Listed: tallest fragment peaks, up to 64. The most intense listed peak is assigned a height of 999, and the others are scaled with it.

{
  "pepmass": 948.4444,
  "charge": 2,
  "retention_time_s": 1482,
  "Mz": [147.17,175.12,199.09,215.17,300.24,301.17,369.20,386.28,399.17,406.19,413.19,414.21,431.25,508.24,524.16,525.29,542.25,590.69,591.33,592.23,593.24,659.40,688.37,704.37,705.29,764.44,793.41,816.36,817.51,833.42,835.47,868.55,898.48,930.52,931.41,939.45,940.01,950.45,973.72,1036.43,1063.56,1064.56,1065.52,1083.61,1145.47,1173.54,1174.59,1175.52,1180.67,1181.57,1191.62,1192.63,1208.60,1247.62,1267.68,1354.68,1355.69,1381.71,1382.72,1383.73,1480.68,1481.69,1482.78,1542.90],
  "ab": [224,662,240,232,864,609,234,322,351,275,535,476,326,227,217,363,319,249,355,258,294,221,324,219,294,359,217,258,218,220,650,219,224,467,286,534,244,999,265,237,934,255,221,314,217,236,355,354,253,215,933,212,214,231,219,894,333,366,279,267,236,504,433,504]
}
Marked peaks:
147.17  y1 +K
764.44  y7
835.47  y8 +A
950.45  y9 +D
1063.56  y10 +I
1191.62  y11 +Q
1354.68  y12 +Y
1482.78  y13 +Q
300.24  b3 +IGE
542.25  b5 +NQ
705.29  b6 +Y
833.42  b7 +Q
1247.62  b11
431.25  y4-NH3
1173.54  y11-H2O
525.29  b5-NH3
688.37  b6-NH3
816.36  b7-NH3
386.28  a4
939.45  precursor-H2O++
1064.56  y10 M+1
1192.63  y11 M+1
1355.69  y12 M+1
First choice: IGENQYQIDADSNLGMK
Confidence: very high
Alternatives: none close
Molecular formula: C79H126N22O30S
Precursor error: +0.6 ppm
Source protein: tRNA-splicing ligase RtcB (rtcB, A9A3T7)
Neutral mass: 1894.874 Da
Stretches of unproven order: I1-E3, S12-M16

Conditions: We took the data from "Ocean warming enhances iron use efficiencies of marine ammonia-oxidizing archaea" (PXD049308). Species of origin: Nitrosopumilus maritimus SCM1. Experimental condition: strain: SCM1; material: whole cells; medium: trace metal clean medium with 1 mM ammonia. The protein sample was treated with trypsin for digestion. Instrument = Orbitrap Fusion. Fragments were measured at unit resolution, so match them within 0.5 m/z.